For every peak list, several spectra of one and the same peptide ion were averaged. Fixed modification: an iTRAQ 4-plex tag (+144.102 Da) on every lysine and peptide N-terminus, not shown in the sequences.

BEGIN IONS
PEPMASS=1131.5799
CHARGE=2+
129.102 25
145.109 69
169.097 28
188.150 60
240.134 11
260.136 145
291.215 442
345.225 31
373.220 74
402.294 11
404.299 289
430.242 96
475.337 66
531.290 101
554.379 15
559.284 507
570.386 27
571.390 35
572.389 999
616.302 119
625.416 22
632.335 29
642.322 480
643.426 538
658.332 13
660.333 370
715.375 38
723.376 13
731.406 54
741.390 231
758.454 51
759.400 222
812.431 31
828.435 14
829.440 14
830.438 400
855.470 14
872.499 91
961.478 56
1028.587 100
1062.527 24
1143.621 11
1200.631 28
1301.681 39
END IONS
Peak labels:
mz,ion
145.11,intact tag
169.10,AP internal
240.13,APA internal
260.14,b1
291.22,y1
345.23,a2
373.22,b2
404.30,y2
430.24,b3
475.34,y3
531.29,a4
554.38,y4-H2O
559.28,b4
572.39,y4
632.34,a5
642.32,b5-H2O
643.43,y5
660.33,b5
731.41,a6
741.39,b6-H2O
758.45,y6
759.40,b6
812.43,b7-H2O
830.44,b7
855.47,y7-NH3
872.50,y7
961.48,b8
1028.59,y9
1062.53,b9
1143.62,y10
1200.63,y11
1301.68,y12
Likeliest peptide: DLGETVAMTGDGVNDAPALK
Chance of being right: 99%
Modified residues: only the fixed ones
Formula: C90[13C]6H160N24[15N]2O34S
Monoisotopic mass: 2261.1453 Da
Bonds covered: 18 of 19
Residues the ladder does not order: G12-V13

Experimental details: Sample organism: Plasmodium falciparum. The data were collected using HCD fragmentation.